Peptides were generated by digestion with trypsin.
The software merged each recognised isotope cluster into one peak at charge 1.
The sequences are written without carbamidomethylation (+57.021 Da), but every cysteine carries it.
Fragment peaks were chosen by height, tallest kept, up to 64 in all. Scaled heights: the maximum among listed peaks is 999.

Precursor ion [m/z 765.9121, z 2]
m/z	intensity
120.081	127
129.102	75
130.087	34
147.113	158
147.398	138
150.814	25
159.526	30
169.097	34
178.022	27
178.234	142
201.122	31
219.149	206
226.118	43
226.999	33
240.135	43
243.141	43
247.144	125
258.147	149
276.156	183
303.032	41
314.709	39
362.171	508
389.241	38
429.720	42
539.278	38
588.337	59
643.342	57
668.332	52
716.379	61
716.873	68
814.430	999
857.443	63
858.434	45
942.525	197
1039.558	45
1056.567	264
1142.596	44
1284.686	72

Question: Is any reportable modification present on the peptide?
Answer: No.

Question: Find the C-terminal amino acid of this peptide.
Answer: Lysine, symbol K.

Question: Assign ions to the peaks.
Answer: y1 +K at 147.113, y2 +E at 276.156, y3 +L at 389.241, y6 +AGA at 588.337, y9 +KPE at 942.525, y10 +N at 1056.567, y12 +DL at 1284.686, y13(2+) +F at 716.379, b2 +VF at 247.144, b3 +D at 362.171, b11 at 1142.596, y1-18 at 129.102, y1-17 at 130.087, y2-18 at 258.147, a2 at 219.149, imm. F at 120.081

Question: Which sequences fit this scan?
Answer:
1) VFDLNKPEAGALEK, 0.99